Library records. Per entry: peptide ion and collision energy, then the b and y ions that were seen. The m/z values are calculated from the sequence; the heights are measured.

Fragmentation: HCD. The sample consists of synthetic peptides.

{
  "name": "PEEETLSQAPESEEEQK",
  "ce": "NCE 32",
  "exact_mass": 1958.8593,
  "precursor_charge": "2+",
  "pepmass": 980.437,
  "mz_array": [147.113,227.103,275.171,356.145,404.214,485.188,533.257,586.235,699.320,749.331,786.352,975.427,1046.464,1261.554,1374.638],
  "intensity_array": [10,33,11,19,13,33,14,50,21,16,10,100,52,52,17],
  "assignment": ["y1","b2","y2","b3","y3","b4","y4","b5","b6","y6","b7","y8","y9","y11","y12"]
}

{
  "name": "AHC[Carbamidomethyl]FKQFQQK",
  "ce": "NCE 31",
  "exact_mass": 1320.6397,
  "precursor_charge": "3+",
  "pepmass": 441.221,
  "mz_array": [147.113,209.103,275.171,369.134,403.230,460.216,516.202,550.298,557.279,625.809,644.297,678.357,806.452],
  "intensity_array": [61,100,19,47,13,11,30,40,68,24,27,22,13],
  "assignment": ["y1","b2","y2","b3","y3","b7++","b4","y4","y8++","y9++","b5","y5","y6"]
}

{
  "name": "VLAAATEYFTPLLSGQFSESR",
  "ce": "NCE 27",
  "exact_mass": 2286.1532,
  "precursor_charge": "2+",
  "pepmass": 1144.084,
  "mz_array": [175.119,213.160,262.151,284.197,355.234,426.271,478.226,527.319,625.294,656.361,753.353,810.374,819.425,897.406,966.493,1010.490,1067.541,1123.574,1220.627,1277.678,1321.675,1468.743,1631.806],
  "intensity_array": [7,10,12,18,15,14,13,8,11,15,5,18,17,45,7,12,11,5,100,5,44,29,17],
  "assignment": ["y1","b2","y2","b3","b4","b5","y4","b6","y5","b7","y6","y7","b8","y8","b9","y9","b10","y10","y11","b12","y12","y13","y14"]
}

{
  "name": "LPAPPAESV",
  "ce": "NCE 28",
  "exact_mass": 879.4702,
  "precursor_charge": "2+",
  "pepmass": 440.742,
  "mz_array": [118.086,205.118,211.144,282.181,379.234,476.287,502.251,547.324,599.304,676.366,763.398],
  "intensity_array": [93,100,14,9,24,4,4,29,12,58,27],
  "assignment": ["y1","y2","b2","b3","b4","b5","y5","b6","y6","b7","b8"]
}

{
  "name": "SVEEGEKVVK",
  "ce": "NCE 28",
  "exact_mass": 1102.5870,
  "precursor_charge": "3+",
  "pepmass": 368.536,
  "mz_array": [147.113,173.128,187.108,246.181,330.208,345.250,394.729,459.251,473.345,508.785,659.409,788.451,917.494],
  "intensity_array": [100,11,27,17,17,10,16,24,15,12,50,23,8],
  "assignment": ["y1","y3++","b2","y2","y6++","y3","y7++","y8++","y4","y9++","y6","y7","y8"]
}

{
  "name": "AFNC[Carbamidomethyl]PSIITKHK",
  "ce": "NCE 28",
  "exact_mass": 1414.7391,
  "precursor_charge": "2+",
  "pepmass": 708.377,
  "mz_array": [147.113,219.113,284.172,333.156,412.267,462.287,493.186,513.314,542.303,599.324,626.398,635.324,672.858,739.482,790.355,826.515,903.439,923.567,1004.487,1083.598,1197.641],
  "intensity_array": [11,19,17,20,4,6,17,13,12,39,14,3,14,3,3,7,3,100,3,21,15],
  "assignment": ["y1","b2","y2","b3","y3","y8++","b4","y4","y9++","y10++","y5","b11++","y11++","y6","b7","y7","b8","y8","b9","y9","y10"]
}

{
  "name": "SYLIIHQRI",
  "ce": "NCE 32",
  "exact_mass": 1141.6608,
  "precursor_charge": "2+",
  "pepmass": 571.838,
  "mz_array": [132.102,251.103,277.164,288.203,333.706,364.187,390.248,416.262,446.790,477.271,506.290,528.322,553.320,666.405,779.489,892.573],
  "intensity_array": [3,75,14,4,16,60,11,19,18,11,5,5,80,100,75,46],
  "assignment": ["y1","b2","y4++","y2","y5++","b3","y6++","y3","y7++","b4","b8++","y8++","y4","y5","y6","y7"]
}

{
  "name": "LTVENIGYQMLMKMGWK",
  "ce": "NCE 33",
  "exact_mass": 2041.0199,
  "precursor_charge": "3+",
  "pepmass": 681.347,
  "mz_array": [147.113,215.139,333.192,390.214,443.250,521.254,557.293,576.790,649.349,658.322,670.377,686.832,743.374,780.390,800.396,864.917,893.474,914.451,964.975,1024.514,1152.573,1315.636,1372.657,1485.741],
  "intensity_array": [37,95,17,43,3,60,18,11,57,22,14,97,49,81,55,76,70,65,21,76,55,27,100,6],
  "assignment": ["y1","b2","y2","y3","b4","y4","b5","y9++","y5","y10++","b6","y11++","y12++","y6","y13++","y14++","y7","y15++","y16++","y8","y9","y10","y11","y12"]
}

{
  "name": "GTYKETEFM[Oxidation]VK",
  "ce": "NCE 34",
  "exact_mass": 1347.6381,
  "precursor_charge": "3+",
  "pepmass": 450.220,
  "mz_array": [147.113,159.076,246.181,270.646,393.217,514.260,540.285,579.277,595.792,669.328,680.325,770.375,809.368,899.418,1027.513],
  "intensity_array": [42,44,38,7,41,37,100,19,17,28,15,36,4,61,4],
  "assignment": ["y1","b2","y2","y4++","y3","y8++","y4","b5","y9++","y5","b6","y6","b7","y7","y8"]
}